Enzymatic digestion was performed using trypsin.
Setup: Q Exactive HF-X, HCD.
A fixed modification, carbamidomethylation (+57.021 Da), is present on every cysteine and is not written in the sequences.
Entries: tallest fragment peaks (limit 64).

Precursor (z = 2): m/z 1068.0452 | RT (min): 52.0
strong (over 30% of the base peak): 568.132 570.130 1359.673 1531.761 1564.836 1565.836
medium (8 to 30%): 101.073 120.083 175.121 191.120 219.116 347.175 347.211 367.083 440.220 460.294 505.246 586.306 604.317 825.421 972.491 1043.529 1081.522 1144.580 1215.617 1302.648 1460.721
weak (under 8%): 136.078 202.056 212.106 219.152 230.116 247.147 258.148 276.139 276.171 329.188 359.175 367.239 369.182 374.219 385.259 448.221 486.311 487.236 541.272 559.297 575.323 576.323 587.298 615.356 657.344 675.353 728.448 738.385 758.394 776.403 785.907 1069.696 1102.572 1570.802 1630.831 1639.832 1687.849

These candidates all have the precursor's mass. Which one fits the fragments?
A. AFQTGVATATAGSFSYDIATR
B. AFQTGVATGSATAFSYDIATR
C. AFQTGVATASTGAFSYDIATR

B. Totals of matched b and y ions: 19 for A, 23 for B and 20 for C.

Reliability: 0.99
Assigned peaks:
mz,ion
101.073,immonium Q
120.083,immonium F
136.078,immonium Y
175.121,y1
191.120,a2
212.106,internal QT-H2O
219.116,b2
230.116,internal QT
258.148,internal TGV
276.139,internal FQ
276.171,y2
329.188,internal TGVA
347.175,b3
347.211,y3
448.221,b4
460.294,y4
487.236,b5-H2O
505.246,b5
575.323,y5
576.323,a6
586.306,b6-H2O
604.317,b6
657.344,b7-H2O
675.353,b7
738.385,y6
758.394,b8-H2O
776.403,b8
825.421,y7
972.491,y8
1043.529,y9
1144.580,y10
1215.617,y11
1302.648,y12
1359.673,y13
1460.721,y14
1531.761,y15
1630.831,y16
1687.849,y17